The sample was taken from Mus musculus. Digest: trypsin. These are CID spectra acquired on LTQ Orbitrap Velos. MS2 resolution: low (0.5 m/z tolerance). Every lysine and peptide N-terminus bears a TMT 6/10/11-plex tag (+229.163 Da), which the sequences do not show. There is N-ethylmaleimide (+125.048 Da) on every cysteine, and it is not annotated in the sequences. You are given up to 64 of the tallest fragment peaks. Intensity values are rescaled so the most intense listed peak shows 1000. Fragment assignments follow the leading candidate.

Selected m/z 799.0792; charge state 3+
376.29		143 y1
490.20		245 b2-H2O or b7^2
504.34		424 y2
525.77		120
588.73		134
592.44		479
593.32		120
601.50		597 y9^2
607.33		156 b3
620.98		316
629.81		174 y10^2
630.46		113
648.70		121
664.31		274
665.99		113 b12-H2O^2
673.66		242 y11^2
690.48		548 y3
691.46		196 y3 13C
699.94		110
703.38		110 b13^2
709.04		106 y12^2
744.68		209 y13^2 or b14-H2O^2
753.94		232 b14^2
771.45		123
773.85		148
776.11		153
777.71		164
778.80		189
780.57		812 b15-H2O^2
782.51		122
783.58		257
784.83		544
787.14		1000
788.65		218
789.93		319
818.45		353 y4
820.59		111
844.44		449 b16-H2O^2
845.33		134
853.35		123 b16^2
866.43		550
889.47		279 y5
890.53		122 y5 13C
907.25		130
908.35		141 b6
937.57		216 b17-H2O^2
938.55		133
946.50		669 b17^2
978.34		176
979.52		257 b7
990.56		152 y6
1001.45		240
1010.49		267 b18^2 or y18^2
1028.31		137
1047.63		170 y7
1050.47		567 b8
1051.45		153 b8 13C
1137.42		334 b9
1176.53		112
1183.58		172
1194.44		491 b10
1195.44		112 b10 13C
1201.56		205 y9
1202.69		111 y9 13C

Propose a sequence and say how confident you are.
FMVADDAASGPGGTAQWQK [near certain]

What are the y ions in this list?
y1, y2, y3, y4, y5, y6, y7, y9, y10, y11 and y12.

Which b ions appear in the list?
b3, b6, b7, b8, b9, b10, b13, b14, b16 and b17.

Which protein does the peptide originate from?
SH2B adapter protein 2 (Sh2b2, Q9JID9), residues 195 to 213.